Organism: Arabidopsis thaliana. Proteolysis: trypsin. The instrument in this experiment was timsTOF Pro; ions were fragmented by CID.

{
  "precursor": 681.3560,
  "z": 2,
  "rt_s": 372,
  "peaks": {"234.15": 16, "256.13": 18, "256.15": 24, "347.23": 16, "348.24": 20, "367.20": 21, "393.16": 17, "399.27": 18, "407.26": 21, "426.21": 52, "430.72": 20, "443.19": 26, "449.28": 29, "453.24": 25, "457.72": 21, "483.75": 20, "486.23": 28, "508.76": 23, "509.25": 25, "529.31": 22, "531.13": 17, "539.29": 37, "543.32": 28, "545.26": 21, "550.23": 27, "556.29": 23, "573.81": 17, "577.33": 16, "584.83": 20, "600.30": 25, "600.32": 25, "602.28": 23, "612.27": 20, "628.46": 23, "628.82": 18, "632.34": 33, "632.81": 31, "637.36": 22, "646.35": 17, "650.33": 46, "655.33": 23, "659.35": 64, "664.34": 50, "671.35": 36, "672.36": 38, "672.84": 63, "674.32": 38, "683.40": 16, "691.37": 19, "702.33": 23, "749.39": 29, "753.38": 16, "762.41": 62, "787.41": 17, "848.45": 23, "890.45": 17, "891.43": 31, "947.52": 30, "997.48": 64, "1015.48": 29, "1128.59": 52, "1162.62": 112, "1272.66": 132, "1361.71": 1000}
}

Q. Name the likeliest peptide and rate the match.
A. AQSQK[Carbamidomethyl]ANETISK
Match probability: 0.90

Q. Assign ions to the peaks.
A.
  1361.71 precursor
  1272.66 y11-H2O
  1162.62 y10
  997.48 b9-H2O
  672.84 precursor-NH3 2+
  762.41 y7
  671.35 b6
  947.52 y8
  1015.48 b9
  600.30 b5
  457.72 b8 2+
  691.37 y6
  347.23 y3
  577.33 y5

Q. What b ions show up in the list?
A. b5, b6, b8 and b9.

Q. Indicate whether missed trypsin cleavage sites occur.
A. No site was missed.

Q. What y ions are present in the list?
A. y3, y5, y6, y7, y8 and y10.